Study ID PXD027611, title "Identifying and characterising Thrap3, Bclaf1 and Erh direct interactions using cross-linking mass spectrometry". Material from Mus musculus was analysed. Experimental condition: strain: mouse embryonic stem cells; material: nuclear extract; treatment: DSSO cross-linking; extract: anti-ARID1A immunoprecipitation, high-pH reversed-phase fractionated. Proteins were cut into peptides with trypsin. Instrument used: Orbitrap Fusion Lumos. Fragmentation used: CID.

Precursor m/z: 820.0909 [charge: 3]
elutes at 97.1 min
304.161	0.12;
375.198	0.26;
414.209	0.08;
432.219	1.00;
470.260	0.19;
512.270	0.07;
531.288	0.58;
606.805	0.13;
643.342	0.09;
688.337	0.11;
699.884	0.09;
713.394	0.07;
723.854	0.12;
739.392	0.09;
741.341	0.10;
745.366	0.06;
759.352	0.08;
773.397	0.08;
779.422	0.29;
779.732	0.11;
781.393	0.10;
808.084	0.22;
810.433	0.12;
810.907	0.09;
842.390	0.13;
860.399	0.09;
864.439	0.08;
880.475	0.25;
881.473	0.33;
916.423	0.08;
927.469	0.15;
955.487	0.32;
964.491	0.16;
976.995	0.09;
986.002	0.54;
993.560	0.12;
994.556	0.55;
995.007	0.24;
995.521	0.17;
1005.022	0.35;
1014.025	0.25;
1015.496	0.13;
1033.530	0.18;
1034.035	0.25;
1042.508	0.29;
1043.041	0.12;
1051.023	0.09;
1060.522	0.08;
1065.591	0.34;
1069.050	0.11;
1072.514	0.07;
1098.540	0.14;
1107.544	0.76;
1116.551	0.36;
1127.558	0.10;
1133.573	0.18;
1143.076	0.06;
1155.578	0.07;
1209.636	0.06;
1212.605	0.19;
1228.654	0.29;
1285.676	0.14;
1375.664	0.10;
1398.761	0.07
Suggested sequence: unidentified